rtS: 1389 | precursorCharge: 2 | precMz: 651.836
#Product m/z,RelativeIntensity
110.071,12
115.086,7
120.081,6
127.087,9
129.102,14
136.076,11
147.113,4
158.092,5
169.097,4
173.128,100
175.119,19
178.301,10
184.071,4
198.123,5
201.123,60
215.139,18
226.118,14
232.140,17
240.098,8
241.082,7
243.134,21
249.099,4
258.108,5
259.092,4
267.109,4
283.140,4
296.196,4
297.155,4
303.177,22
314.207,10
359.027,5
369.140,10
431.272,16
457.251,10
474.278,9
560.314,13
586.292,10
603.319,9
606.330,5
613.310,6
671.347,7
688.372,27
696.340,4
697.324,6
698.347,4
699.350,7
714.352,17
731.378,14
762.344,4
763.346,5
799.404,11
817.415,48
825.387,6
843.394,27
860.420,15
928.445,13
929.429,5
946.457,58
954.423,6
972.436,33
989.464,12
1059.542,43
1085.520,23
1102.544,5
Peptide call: SLLEEQEK[Carbamyl]AGR
Assignment confidence: likely, 80%
Next best: [Carbamyl]-SLLEEQEKAGR, unlikely, 5%; something unlisted, unlikely, 15%
Localization is not certain.
Precursor neutral mass: 1301.657 Da
Interpreted peaks, assuming the first: 158.092 y1-NH3, 173.128 a2, 175.119 y1, 201.123 b2, 215.139 int. LE-CO, 232.140 y2, 240.098 int. EQ-H2O, 241.082 int. EE-H2O, 243.134 int. LE, 258.108 int. EQ, 259.092 int. EE, 296.196 b3-H2O, 303.177 y3, 314.207 b3, 457.251 y4-NH3, 474.278 y4, 586.292 y5-NH3, 603.319 y5, 714.352 y6-NH3, 731.378 y6, 843.394 y7-NH3, 860.420 y7, 972.436 y8-NH3, 989.464 y8, 1085.520 y9-NH3, 1102.544 y9

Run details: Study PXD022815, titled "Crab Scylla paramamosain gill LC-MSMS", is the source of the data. Sample origin: Scylla paramamosain. The digest was prepared with trypsin. The spectra come from Orbitrap Fusion Lumos, and fragmentation was by HCD.